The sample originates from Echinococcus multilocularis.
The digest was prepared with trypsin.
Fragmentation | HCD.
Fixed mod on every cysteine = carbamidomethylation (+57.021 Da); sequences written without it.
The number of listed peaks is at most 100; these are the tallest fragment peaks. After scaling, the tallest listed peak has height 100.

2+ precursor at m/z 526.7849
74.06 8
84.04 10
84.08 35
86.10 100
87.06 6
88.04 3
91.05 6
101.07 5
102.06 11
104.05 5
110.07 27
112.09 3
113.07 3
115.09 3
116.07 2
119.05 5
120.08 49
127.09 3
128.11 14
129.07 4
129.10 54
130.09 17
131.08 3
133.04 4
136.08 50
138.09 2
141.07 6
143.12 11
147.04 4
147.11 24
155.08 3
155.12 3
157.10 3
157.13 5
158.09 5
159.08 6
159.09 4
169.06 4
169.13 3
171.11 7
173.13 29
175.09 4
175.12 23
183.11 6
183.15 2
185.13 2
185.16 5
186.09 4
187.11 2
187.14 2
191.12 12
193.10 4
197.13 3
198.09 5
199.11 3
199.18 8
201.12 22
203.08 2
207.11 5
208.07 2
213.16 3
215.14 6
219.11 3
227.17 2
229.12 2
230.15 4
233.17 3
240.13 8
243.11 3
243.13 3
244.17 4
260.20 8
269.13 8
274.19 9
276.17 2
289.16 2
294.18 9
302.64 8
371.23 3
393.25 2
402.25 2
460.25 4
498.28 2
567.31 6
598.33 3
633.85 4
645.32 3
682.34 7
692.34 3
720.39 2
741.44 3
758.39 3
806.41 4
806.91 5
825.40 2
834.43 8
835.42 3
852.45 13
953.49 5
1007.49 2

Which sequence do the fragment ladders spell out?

Precursor: m/z 526.7849; charge: 2+; neutral mass: 1051.555 Da.

Start at 19.018 (water plus a proton) and follow the y series from the C-terminus:
y1 147.11: +128.09 = K
y2 294.18: +147.07 = F
y3 393.25: +99.07 = V
y5 567.31: +174.06 = perhaps S + S
y6 682.34: +115.03 = D
y8 852.45: +170.11 = a gap that may be A + V, or G + L/I (this step gives no order)
y9 953.49: +101.04 = T
End of the y ladder to MH+: 99.07 = V

b series read N-terminus first; origin at a proton (1.007):
b2 201.12: +200.11 = a gap that may be L/I + S, or T + V (this step gives no order)
b4 371.23: +170.11 = a gap that may be A + V, or G + L/I (this step gives no order)

These steps get as far as VT[gap 170.11]D[gap 174.06]VFK, leaving the gaps open.

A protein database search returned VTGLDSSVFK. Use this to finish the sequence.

170.11 Da is GL, whose residues add up to 170.106.
174.06 Da is SS, whose residues add up to 174.064.
Total: 1051.555 Da calculated, 1051.555 Da from the precursor.

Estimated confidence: high, 99%
Fragment matches:
* 74.06 = imm(T)
* 84.08 = imm(K-NH3)
* 86.10 = imm(L/I)
* 88.04 = imm(D)
* 120.08 = imm(F)
* 129.10 = y1-H2O
* 130.09 = y1-NH3
* 147.11 = y1
* 173.13 = a2
* 183.11 = b2-H2O
* 201.12 = b2
* 230.15 = a3
* 240.13 = b3-H2O
* 276.17 = y2-H2O
* 294.18 = y2
* 371.23 = b4
* 393.25 = y3
* 567.31 = y5
* 682.34 = y6
* 834.43 = y8-H2O
* 835.42 = y8-NH3
* 852.45 = y8
* 953.49 = y9